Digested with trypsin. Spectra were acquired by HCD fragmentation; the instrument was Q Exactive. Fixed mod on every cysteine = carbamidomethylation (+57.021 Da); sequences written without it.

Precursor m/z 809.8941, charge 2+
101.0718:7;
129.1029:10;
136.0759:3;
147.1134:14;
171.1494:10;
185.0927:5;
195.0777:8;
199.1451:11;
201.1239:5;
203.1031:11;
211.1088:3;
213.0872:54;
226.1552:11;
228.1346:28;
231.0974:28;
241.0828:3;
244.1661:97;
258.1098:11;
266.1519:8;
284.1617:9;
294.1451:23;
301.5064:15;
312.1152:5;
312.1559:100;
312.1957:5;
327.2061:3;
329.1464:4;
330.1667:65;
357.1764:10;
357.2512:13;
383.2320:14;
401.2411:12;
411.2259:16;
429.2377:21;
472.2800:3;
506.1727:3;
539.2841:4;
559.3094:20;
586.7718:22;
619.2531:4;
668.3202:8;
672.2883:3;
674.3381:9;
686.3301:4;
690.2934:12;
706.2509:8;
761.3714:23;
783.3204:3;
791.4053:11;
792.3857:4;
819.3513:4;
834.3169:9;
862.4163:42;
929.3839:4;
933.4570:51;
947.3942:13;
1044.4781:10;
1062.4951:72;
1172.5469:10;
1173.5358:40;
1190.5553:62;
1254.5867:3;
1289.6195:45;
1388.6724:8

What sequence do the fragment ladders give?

The precursor appears at m/z 809.8941 with charge 2+; its neutral mass is 1617.774 Da.

y ions: C-terminus first, starting mass water plus a proton (19.018):
y1 147.1134: +128.0956 = K
y2 244.1661: +97.0527 = P
y3 357.2512: +113.0851 = L/I
y4 472.2800: +115.0288 = D
y5 559.3094: +87.0294 = S
y6 674.3381: +115.0287 = possibly D
y7 761.3714: +87.0333 = S
y8 862.4163: +101.0449 = T
y9 933.4570: +71.0407 = A
y10 1062.4951: +129.0381 = E
y11 1190.5553: +128.0602 = Q
y12 1289.6195: +99.0642 = V
Final y -> MH+: 329.16 = an unassigned stretch

The b series goes from the N-terminus, and its starting value is a proton (1.007):
b2 231.0974: +230.0901 = a mass that would fit E + T, or M + V
b3 330.1667: +99.0693 = V
b4 429.2377: +99.0710 = V
b6 686.3301: +257.0924 = a mass that would fit C(+57.02) + P, or E + Q

Result: <230.0901>VVQEATS<115.0287>SDLPK, incomplete where a mass is shown. Read L as L or I.

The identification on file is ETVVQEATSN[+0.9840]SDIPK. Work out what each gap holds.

230.0901 Da is ET, whose residues add up to 230.090.
115.0287 Da is N[+0.9840], whose residues add up to 115.027.
The peptide's calculated mass is 1617.773 Da.

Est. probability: 99%
Peaks accounted for: 312.16 = b3-H2O; 244.17 = y2; 1062.50 = y10; 330.17 = b3; 1190.56 = y11; 213.09 = b2-H2O; 933.46 = y9; 1289.62 = y12; 862.42 = y8; 1173.54 = y11-NH3; 231.10 = b2; 228.13 = internal VQ; 761.37 = y7; 586.77 = y11-H2O++; 429.24 = b4; 559.31 = y5; 411.23 = b4-H2O; 147.11 = y1; 357.25 = y3; 401.24 = a4; 199.15 = internal VV; 226.16 = y2-H2O; 203.10 = a2; 258.11 = internal QE; 129.10 = y1-H2O; 1044.48 = y10-H2O; 1172.55 = y11-H2O; 171.15 = internal VV-CO; 357.18 = internal VQE; 674.34 = y6; 668.32 = b6-H2O; 101.07 = imm(Q); 201.12 = internal TV; 686.33 = b6; 539.28 = b5-H2O; 329.15 = internal QEA; 327.21 = internal VVQ; 472.28 = y4